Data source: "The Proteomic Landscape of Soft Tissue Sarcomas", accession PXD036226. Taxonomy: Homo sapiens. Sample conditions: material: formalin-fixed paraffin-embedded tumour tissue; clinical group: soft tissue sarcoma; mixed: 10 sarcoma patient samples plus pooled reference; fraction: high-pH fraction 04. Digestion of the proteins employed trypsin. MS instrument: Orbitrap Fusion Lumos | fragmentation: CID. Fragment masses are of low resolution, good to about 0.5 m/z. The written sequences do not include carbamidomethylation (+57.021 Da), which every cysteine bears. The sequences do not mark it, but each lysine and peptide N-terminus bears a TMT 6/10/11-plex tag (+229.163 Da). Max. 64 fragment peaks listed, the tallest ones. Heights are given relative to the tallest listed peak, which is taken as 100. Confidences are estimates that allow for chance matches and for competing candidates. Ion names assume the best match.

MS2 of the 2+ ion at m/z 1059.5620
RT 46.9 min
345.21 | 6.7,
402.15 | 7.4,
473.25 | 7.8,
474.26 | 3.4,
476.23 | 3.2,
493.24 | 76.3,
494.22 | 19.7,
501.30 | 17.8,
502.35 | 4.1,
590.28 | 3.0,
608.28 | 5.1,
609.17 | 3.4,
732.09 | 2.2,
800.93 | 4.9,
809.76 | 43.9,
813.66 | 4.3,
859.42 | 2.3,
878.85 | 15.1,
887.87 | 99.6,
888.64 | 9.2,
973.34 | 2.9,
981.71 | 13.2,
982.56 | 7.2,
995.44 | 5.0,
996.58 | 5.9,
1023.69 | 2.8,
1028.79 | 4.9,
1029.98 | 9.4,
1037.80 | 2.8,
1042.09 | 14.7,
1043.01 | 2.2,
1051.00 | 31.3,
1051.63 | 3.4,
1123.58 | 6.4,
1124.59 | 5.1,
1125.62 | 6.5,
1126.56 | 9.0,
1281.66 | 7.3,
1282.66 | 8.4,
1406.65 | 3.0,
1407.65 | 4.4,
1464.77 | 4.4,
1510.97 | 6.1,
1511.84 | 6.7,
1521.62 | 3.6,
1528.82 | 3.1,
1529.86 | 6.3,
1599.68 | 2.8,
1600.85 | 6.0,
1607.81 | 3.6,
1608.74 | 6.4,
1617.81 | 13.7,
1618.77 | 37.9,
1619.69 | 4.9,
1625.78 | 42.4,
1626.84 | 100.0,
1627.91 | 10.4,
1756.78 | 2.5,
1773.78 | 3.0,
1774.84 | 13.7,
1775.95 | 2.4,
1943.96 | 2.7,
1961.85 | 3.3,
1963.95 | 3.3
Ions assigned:
345.21  b1
402.15  b2
473.25  a3
476.23  y5-NH3
493.24  y5
494.22  y5 isotope
501.30  b3
502.35  b3 isotope
590.28  y6-H2O
608.28  y6
809.76  y15 2+
878.85  y17-H2O 2+ or y17-NH3 2+
887.87  y17 2+
995.44  b9
1051.00  precursor-H2O 2+
1123.58  y9
1124.59  y9 isotope
1125.62  a11
1406.65  y12
1600.85  y15-NH3
1607.81  b13-H2O
1608.74  b13-NH3
1617.81  y15
1625.78  b13
1756.78  y17-NH3
1773.78  y17
1943.96  b17
Proposed peptide: DGVPGGPGETGKN(deam)GGFGR
Estimated confidence: almost certain
Modifications: deamidation on N13
Chemical formula: C85[13C]8H146N24[15N]2O30
Mass error: +8.8 ppm
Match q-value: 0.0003
Source protein: Collagen alpha-3(VI) chain (COL6A3, P12111)
Location: 2185-2202
Protein's organism: Homo sapiens
Precursor neutral mass: 2117.109 Da
Order not fixed by the main ion series: P4-G6, P7-E9, T10-K12, G14-G17